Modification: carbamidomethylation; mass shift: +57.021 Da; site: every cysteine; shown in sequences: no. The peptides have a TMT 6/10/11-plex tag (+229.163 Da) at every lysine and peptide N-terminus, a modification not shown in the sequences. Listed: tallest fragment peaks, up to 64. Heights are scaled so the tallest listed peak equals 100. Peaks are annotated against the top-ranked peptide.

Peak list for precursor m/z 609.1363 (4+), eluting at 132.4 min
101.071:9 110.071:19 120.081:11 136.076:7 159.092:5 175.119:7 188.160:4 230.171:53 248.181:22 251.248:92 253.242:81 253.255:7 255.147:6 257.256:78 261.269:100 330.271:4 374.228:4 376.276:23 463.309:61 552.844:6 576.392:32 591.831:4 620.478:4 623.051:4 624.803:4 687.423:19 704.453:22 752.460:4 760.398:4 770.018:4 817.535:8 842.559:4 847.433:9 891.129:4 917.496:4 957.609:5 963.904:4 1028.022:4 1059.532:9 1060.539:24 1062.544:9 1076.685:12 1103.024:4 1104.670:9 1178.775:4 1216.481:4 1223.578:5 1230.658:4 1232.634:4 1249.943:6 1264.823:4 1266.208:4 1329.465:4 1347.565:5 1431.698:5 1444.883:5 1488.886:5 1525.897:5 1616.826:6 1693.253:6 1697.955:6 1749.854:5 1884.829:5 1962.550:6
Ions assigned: 101.071 = imm Q, 120.081 = imm F, 230.171 = intact tag, 376.276 = y1, 463.309 = y2, 576.392 = y3, 687.423 = y4-NH3, 704.453 = y4, 752.460 = b7++, 817.535 = y5
Peptide candidates:
1. KFPKEDALLQLSK | 99%
Calculated monoisotopic mass: 2432.5178 Da; Share of listed intensity explained: 27%; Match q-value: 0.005; Source protein: Ceramide synthetase (MGAL_10B033596, A0A8B6CPJ0); Position in protein: 89-101; Protein's organism: Mytilus galloprovincialis; Observed mass: 2432.516 Da

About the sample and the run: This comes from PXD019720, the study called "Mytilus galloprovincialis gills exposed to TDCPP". Sampled organism(s): Mytilus galloprovincialis. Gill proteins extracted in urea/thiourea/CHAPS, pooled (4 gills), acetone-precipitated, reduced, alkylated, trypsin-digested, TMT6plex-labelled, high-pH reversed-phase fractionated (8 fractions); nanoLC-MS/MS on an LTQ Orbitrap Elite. Peptides were produced with trypsin as the protease. Instrument = LTQ Orbitrap Elite.